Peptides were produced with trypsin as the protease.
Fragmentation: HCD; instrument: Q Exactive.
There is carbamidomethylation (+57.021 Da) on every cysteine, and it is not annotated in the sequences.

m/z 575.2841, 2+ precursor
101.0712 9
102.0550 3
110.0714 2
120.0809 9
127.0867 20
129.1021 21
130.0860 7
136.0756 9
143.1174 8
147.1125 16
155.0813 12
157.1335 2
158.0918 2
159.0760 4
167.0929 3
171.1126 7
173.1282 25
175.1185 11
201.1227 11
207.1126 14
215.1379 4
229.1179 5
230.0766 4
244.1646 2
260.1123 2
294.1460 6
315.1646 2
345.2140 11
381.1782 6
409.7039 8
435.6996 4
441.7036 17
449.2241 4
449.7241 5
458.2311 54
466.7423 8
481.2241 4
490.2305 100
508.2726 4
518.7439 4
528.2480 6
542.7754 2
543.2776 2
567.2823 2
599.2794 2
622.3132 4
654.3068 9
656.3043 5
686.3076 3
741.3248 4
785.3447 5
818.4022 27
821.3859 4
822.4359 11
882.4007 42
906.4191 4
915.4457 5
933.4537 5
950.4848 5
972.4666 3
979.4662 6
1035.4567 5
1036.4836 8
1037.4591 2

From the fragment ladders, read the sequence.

Precursor (2+) at m/z 575.2841: neutral mass 1148.554 Da.

The y series is read from the C-terminus and starts from water plus a proton (19.018):
y1 147.1125: +128.0947 = K
y2 294.1460: +147.0335 = M(+15.99)
y3 381.1782: +87.0322 = S
y4 528.2480: +147.0698 = F
y5 656.3043: +128.0563 = Q
y6 785.3447: +129.0404 = E
y7 882.4007: +97.0560 = P
y8 979.4662: +97.0655 = P
y9 1036.4836: +57.0174 = G
Delta mass, final y ion to intact peptide (MH+): 113.08 = L/I

b ions in order from the N-terminus, measured from a proton (1.007):
b2 171.1126: +170.1053 = a mass that would fit A + V, or G + L/I
b(n) 622.3132: +451.2006 = a gap that this step does not resolve

This spectrum was matched to LGPPEQFSM(ox)K, which has a computed mass of 1148.554 Da. The masses do not tell L from I, so that choice is not read from the ladders.

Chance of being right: 99%
Interpreted peaks:
- Q immonium, 101.0712
- E immonium, 102.0550
- F immonium, 120.0809
- int(GP-28), 127.0867
- y1-18, 129.1021
- y1-17, 130.0860
- a2, 143.1174
- y1, 147.1125
- int(GP), 155.0813
- b2, 171.1126
- y2, 294.1460
- y3, 381.1782
- y7-64^2, 409.7039
- y7^2, 441.7036
- y8-64^2, 458.2311
- y8-18^2, 481.2241
- y8^2, 490.2305
- y9^2, 518.7439
- y4, 528.2480
- int(PPEQF), 599.2794
- b6, 622.3132
- y5, 656.3043
- y6, 785.3447
- y7-64, 818.4022
- y7, 882.4007
- y8, 979.4662
- y9, 1036.4836